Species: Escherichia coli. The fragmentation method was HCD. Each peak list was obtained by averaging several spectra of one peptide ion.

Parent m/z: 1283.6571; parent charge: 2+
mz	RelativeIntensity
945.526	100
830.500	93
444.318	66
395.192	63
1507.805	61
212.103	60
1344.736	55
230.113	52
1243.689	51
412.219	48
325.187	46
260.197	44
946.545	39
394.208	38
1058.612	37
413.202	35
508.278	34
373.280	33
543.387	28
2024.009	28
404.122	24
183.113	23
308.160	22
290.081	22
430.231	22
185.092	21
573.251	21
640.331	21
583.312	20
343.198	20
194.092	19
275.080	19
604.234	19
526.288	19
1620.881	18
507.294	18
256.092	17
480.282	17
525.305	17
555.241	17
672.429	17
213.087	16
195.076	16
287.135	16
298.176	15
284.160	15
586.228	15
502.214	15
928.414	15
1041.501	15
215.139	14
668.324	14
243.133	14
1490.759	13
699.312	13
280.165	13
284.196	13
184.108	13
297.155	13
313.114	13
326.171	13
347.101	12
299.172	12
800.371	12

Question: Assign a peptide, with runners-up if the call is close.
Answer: QTISLGGC[+57.0215]EIYTGQLN[+0.9840]GTEVALLK, 99%

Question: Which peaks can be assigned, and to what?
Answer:
212.103	b2-H2O
213.087	b2-NH3
215.139	int(TI)
230.113	b2
243.133	int(EI)
260.197	y2
275.080	int(GGC[+57.0215])
284.196	int(VAL)
287.135	int(TGQ)
290.081	int(C[+57.0215]E)
299.172	int(GQL)
325.187	b3-H2O
326.171	b3-NH3
343.198	b3
347.101	int(GC[+57.0215]E)
373.280	y3
404.122	int(GGC[+57.0215]E)
412.219	b4-H2O
413.202	b4-NH3
430.231	b4
444.318	y4
525.305	b5-H2O
526.288	b5-NH3
543.387	y5
583.312	b6-NH3
640.331	b7-NH3
672.429	y6
830.500	y8
928.414	b9-H2O
945.526	y9
946.545	y9+i
1041.501	b10-H2O
1058.612	y10
1243.689	y12
1344.736	y13
1507.805	y14
1620.881	y15
2024.009	y19

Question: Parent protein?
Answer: 5'-methylthioadenosine/S-adenosylhomocysteine nucleosidase (mtnN, P0AF12), residues 24 to 47.

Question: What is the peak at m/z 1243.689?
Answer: The identity of the m/z 1243.689 peak is y12: the last 12 residues (GQLNGTEVALLK), charge 1+.

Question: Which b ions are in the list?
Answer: b2, b3 and b4.

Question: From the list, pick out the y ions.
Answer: y2, y3, y4, y5, y6, y8, y9, y10, y12, y13, y14, y15 and y19.